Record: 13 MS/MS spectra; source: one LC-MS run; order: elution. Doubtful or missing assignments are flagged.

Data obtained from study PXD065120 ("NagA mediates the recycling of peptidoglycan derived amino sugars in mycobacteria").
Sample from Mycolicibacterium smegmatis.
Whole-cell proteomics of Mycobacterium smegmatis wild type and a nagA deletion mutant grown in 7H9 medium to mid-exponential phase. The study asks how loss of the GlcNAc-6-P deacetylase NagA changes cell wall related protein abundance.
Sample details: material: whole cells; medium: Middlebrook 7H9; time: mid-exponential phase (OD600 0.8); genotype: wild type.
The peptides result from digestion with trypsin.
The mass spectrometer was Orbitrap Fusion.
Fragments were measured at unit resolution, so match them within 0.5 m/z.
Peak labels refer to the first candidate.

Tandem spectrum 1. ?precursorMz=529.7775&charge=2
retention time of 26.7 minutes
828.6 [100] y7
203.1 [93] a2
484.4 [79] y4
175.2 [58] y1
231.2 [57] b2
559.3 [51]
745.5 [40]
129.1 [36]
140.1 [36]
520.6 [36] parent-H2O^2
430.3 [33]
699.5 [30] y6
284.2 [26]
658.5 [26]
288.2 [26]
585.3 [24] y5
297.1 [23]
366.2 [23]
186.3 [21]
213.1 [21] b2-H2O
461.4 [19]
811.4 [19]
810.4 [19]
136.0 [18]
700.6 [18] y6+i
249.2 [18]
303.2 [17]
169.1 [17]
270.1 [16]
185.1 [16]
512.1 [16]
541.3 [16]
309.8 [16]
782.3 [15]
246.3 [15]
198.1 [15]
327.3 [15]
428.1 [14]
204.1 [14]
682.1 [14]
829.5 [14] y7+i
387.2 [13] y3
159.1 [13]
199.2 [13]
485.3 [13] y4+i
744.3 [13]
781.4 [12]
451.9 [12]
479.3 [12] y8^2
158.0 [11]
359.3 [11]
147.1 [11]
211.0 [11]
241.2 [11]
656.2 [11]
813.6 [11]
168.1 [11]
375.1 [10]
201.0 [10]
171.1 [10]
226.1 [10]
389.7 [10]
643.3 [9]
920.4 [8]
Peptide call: TEENTPLVR
Estimated probability: 99%
Also possible: none close

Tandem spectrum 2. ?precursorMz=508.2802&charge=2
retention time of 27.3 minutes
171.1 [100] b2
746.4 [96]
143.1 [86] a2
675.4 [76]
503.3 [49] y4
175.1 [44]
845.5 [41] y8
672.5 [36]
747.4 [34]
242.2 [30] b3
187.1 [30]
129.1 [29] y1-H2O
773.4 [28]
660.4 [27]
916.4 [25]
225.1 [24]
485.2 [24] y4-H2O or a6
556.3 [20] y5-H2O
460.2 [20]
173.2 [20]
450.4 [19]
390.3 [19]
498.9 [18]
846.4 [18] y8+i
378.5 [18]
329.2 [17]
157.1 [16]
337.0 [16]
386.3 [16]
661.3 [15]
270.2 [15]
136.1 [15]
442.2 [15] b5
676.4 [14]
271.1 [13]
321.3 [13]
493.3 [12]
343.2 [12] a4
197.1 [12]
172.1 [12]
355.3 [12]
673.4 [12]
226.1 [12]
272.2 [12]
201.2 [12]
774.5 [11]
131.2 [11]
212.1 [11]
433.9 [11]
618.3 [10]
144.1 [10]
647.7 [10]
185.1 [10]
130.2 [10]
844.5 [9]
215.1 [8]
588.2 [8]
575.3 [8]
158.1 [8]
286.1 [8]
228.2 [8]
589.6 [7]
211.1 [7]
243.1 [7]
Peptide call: AVAEAAERAK
Estimated probability: 90%
Also possible: none close

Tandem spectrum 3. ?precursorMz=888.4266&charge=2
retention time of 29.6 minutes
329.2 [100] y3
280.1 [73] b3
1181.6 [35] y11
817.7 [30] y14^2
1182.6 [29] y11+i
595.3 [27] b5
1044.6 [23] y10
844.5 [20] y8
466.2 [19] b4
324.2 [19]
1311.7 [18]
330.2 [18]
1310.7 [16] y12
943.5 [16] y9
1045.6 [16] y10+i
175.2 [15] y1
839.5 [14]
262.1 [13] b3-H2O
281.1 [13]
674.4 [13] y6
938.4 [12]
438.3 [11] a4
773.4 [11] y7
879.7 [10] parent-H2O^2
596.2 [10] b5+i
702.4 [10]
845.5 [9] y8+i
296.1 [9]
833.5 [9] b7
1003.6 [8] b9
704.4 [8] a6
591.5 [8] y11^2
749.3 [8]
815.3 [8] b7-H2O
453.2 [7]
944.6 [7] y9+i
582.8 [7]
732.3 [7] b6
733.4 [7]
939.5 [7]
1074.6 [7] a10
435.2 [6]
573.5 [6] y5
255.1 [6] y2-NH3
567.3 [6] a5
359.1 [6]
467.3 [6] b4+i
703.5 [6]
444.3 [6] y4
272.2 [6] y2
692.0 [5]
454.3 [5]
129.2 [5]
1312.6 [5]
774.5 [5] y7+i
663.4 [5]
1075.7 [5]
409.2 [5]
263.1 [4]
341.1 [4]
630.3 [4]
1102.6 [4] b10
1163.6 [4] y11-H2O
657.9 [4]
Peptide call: AAHWEHTVAVTEDGPR
Estimated probability: 99%
Also possible: none close

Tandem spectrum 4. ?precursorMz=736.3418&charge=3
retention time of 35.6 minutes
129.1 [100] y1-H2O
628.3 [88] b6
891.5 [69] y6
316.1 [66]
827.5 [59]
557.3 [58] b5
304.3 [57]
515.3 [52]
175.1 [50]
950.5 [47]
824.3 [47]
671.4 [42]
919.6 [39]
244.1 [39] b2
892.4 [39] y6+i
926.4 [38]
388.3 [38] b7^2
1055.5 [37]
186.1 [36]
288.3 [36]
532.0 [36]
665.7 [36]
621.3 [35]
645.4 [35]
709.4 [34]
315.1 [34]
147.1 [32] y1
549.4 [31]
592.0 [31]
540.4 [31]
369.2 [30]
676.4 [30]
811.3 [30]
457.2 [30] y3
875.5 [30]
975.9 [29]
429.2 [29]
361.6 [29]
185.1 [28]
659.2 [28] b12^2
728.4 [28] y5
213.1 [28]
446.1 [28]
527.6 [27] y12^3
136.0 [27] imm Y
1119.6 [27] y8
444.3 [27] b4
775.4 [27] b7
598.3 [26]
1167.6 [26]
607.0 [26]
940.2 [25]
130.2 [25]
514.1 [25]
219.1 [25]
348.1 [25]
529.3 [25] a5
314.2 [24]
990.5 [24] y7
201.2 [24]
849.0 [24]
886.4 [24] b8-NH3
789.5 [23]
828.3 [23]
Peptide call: KDEAIAM[+15.9949]QGQEVYDRYM[+15.9949]K
Estimated probability: 99%
Also possible: none close

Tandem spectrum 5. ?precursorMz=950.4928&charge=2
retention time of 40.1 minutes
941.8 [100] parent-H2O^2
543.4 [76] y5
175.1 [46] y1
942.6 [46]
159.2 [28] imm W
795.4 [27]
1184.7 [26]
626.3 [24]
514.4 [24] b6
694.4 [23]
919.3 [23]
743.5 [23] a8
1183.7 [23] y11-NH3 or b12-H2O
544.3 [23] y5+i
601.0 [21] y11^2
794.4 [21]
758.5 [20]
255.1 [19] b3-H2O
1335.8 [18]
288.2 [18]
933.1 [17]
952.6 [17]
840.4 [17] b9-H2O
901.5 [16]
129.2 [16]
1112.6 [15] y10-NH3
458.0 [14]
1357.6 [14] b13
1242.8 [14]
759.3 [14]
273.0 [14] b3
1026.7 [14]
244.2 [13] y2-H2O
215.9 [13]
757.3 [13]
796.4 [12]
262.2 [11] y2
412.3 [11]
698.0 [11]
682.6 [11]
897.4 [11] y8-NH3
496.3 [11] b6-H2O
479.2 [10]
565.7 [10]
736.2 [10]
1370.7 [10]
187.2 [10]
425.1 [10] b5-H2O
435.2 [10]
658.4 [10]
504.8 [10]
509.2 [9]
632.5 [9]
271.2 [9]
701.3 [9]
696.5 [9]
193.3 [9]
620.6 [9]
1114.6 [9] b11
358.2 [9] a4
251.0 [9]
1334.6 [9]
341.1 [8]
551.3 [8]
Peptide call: GSQLGAWASQQSRPIASR
Estimated probability: 90%
Also possible: none close

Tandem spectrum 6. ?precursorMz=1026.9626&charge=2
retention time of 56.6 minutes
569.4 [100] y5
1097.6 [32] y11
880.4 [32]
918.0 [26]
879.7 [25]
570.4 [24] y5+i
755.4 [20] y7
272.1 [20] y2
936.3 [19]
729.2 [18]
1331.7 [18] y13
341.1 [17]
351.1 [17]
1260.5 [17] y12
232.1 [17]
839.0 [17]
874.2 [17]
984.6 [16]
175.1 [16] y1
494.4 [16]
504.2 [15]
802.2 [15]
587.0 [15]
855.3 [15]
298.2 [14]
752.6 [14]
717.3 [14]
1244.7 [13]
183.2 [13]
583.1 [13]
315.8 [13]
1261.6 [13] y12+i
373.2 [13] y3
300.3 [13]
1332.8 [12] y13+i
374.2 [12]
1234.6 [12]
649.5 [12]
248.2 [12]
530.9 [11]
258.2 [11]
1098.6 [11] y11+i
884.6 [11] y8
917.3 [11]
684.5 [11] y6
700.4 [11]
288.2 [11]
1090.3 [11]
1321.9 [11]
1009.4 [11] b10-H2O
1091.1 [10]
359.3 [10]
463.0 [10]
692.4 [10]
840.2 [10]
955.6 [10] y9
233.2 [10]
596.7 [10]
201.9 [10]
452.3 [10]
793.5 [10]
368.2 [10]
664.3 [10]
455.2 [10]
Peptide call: MDSTTGEAYAAAEADPVTPR
Estimated probability: 99%
Also possible: none close

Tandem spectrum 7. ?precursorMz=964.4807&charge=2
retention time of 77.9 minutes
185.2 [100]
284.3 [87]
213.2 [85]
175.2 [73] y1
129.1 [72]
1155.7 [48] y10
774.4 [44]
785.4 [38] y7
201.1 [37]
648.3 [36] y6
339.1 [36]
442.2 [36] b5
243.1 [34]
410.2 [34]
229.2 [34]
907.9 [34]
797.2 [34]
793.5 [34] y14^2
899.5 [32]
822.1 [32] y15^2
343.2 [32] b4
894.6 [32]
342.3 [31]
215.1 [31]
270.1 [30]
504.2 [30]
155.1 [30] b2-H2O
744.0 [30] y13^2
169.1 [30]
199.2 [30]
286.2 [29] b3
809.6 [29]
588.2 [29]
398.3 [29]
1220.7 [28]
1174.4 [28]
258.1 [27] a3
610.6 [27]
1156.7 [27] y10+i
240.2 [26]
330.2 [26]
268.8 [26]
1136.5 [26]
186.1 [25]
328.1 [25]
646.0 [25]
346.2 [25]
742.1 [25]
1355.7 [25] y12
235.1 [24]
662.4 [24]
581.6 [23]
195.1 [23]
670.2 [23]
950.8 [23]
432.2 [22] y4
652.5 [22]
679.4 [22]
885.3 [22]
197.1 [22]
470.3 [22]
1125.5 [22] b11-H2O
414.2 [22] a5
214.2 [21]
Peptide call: GDIGVMSLQELHSELGSR
Estimated probability: 99%
Also possible: none close

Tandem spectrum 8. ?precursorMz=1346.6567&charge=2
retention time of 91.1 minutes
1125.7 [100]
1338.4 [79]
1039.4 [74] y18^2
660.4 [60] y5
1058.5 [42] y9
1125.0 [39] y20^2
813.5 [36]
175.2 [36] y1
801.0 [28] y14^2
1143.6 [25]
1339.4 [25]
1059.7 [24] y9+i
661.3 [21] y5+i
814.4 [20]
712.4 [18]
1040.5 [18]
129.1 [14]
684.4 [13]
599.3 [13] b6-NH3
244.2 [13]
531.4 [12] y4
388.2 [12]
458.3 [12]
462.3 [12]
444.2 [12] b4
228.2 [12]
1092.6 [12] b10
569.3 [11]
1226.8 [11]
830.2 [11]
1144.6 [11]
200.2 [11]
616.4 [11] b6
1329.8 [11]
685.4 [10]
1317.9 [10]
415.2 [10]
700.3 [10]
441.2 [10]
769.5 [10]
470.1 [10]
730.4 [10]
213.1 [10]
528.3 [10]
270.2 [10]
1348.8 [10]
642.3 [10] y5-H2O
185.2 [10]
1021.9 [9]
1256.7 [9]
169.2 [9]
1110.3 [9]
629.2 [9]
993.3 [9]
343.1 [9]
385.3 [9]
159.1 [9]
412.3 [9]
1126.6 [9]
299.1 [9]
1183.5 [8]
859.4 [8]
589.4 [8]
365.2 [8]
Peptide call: KLSDGDFTLDREAADAVLDEINER
Estimated probability: 90%
Also possible: none close

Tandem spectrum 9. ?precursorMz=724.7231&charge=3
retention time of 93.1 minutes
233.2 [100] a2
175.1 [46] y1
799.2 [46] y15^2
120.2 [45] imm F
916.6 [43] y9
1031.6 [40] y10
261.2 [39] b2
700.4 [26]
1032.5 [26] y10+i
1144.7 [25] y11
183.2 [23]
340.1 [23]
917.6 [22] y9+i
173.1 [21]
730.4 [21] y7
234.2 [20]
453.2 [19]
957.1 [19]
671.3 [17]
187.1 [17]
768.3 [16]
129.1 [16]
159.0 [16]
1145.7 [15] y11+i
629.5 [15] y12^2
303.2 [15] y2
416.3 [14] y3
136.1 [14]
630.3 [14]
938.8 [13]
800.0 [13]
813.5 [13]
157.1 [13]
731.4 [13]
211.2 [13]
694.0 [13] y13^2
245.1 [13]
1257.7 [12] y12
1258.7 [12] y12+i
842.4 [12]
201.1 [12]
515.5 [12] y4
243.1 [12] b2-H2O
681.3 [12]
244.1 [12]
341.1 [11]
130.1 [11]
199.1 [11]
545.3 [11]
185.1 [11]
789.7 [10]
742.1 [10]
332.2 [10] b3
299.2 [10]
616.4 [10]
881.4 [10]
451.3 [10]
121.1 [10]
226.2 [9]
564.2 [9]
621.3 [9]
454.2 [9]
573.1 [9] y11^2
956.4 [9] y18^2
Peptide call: FLADEPIELLDGEGSAVIKR
Estimated probability: 99%
Also possible: none close

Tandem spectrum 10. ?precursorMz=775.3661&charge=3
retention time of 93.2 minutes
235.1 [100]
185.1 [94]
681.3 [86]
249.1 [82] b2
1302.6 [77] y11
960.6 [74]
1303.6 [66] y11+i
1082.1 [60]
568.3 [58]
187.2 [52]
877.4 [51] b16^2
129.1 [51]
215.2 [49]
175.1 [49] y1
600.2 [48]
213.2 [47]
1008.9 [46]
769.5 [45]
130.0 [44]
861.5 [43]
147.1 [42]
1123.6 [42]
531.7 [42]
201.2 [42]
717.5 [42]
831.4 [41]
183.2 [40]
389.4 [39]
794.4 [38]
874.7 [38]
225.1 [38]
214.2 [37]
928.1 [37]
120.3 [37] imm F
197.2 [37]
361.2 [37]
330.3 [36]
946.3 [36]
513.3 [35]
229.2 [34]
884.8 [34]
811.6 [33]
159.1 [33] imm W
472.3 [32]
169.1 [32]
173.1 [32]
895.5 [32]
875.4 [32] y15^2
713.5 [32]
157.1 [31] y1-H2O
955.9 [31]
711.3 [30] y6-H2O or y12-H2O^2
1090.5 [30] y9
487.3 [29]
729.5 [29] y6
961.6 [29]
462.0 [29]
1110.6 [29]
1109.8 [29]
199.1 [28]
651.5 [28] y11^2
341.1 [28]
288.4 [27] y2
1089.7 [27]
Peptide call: TM[+15.9949]MPVPDPHPDVFDTGWPLR
Estimated probability: 75%
Also possible: TMM[+15.9949]PVPDPHPDVFDTGWPLR (prob. 15%)
Positional isomers that this scan does not fully resolve.

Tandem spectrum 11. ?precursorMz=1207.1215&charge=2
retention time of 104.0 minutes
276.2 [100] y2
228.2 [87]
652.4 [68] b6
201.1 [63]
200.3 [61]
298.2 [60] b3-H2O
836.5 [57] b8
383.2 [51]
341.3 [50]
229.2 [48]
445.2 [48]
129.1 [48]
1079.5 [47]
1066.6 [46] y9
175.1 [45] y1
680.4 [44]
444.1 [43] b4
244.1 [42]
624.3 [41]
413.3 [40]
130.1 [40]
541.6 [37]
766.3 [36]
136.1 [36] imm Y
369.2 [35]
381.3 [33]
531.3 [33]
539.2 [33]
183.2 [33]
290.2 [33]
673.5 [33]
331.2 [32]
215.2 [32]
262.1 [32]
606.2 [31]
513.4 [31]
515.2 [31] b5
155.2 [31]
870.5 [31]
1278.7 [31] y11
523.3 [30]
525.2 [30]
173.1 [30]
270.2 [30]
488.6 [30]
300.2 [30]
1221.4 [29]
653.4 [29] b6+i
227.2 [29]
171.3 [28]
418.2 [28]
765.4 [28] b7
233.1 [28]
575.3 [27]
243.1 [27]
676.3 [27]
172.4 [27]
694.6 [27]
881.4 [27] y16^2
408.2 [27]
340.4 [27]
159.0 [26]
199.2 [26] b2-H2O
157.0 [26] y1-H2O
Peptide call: DTVQAHLAALDLVYNGVIEDTR
Estimated probability: 90%
Also possible: none close

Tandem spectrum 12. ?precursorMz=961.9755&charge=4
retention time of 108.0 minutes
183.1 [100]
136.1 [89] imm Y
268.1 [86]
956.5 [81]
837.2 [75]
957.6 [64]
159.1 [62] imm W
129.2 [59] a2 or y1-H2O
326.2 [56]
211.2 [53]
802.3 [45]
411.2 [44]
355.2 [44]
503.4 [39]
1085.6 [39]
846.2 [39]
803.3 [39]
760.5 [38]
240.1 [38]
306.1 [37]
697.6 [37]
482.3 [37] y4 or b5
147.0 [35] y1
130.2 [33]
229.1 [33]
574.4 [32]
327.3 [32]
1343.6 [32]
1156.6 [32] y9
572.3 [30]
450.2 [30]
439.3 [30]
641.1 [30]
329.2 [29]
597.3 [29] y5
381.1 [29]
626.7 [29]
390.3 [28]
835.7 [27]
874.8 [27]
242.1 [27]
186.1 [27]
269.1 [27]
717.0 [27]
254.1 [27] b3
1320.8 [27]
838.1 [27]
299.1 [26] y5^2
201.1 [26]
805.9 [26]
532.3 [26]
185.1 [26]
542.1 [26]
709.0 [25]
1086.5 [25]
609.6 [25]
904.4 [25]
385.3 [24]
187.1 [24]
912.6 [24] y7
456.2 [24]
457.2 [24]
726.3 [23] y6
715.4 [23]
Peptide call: GVPIDLVTDQTSAHDPLSYLPIGISVEDWEDYATK
Estimated probability: 60%
Also possible: none close

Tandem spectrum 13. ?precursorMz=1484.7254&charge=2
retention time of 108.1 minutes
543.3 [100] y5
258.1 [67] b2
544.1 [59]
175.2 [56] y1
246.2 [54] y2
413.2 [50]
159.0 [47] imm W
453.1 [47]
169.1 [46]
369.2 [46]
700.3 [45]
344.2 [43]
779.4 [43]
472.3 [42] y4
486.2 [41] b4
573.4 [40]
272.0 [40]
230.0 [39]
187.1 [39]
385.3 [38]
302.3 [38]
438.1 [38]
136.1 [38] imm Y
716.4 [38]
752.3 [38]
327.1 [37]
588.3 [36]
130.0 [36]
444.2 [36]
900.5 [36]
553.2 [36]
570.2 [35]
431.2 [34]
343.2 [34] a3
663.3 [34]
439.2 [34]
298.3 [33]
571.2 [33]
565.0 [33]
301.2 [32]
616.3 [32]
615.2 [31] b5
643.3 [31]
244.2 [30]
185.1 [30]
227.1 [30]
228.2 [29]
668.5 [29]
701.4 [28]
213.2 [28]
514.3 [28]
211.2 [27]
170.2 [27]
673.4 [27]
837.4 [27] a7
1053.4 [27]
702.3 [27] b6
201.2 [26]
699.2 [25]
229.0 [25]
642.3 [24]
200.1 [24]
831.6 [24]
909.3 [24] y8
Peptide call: AWIDESYAGATVADILAALQNHDAPEAR
Estimated probability: 90%
Also possible: none close